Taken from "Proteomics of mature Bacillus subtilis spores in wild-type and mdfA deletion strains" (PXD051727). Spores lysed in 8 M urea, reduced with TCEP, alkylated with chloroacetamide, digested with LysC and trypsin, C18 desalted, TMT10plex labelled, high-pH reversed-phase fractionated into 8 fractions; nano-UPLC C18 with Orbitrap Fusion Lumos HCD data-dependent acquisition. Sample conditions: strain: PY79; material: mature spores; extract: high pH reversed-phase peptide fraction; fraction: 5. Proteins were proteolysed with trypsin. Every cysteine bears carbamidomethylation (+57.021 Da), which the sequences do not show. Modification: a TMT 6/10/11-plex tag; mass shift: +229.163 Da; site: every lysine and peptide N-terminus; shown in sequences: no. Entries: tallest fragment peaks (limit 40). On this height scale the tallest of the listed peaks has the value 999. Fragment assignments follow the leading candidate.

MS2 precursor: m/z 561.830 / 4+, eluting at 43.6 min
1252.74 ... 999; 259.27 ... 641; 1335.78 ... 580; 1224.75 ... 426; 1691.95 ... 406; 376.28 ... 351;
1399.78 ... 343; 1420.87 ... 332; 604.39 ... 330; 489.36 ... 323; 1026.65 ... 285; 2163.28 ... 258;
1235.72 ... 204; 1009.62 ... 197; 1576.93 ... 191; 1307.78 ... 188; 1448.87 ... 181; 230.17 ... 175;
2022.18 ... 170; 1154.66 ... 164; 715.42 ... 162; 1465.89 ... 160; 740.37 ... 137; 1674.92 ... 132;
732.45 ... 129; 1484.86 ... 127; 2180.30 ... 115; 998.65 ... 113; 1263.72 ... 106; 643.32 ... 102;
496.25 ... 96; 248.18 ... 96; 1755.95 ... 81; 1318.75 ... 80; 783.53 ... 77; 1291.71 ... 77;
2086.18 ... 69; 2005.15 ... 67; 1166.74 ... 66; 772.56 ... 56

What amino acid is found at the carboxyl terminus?
K (lysine).

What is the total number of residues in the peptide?
Length: 13 residues.

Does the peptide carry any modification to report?
Yes, namely oxidation on M8.

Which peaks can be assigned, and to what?
376.28 -> y1, 489.36 -> y2, 604.39 -> y3, 732.45 -> y4, 1026.65 -> b5, 1252.74 -> b7, 1399.78 -> b8, 1755.95 -> b11, 715.42 -> y4-NH3, 1154.66 -> y8-CH4SO, 783.53 -> b3-NH3, 1009.62 -> b5-NH3, 1235.72 -> b7-NH3, 1335.78 -> b8-CH4SO, 1448.87 -> b9-CH4SO, 1576.93 -> b10-CH4SO, 1691.95 -> b11-CH4SO, 772.56 -> a3, 998.65 -> a5, 1224.75 -> a7, 230.17 -> cleaved tag

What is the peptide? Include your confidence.
- GRKPEPEM(ox)LQDLK 99%

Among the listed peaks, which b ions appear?
b5, b7, b8 and b11.

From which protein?
Coproporphyrin III ferrochelatase (cpfC, P32396), residues 32 to 44.